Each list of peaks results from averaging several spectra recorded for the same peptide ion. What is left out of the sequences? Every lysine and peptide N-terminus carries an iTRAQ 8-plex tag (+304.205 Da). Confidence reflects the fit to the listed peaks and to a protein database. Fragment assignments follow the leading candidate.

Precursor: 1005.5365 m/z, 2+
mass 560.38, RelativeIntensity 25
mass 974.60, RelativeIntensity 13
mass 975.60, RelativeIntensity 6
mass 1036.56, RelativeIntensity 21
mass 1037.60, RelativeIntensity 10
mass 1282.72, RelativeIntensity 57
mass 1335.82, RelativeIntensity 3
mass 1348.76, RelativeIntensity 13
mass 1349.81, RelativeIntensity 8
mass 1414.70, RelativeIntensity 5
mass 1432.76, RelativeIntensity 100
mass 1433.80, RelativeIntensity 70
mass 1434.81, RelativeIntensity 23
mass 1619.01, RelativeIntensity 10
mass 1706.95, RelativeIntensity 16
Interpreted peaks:
* 560.38 = b3-H2O
* 974.60 = b7
* 975.60 = b7 isotope
* 1036.56 = y10
* 1037.60 = y10 isotope
* 1335.82 = y13
* 1348.76 = b11
* 1349.81 = b11 isotope
* 1414.70 = y14-H2O
* 1432.76 = y14
* 1433.80 = y14 isotope
* 1619.01 = y16
Likeliest peptide: SSVPSLVTSADEVSTAR
Conf.: 0.90
Competing matches: none found
Mods: only the fixed ones | Chemical formula: C77[13C]7H144N23[15N]O32 | Monoisotopic mass: 2009.0584 Da | Bond coverage: 5 of 16 | Protein: Protein PLASTID MOVEMENT IMPAIRED 1 (PMI1, Q9C8E6) | Position in protein: 47-63 | Species: Arabidopsis thaliana

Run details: The sample was taken from Arabidopsis thaliana. For these spectra the fragmentation method was CID. Fragment masses are of low resolution, good to about 0.5 m/z.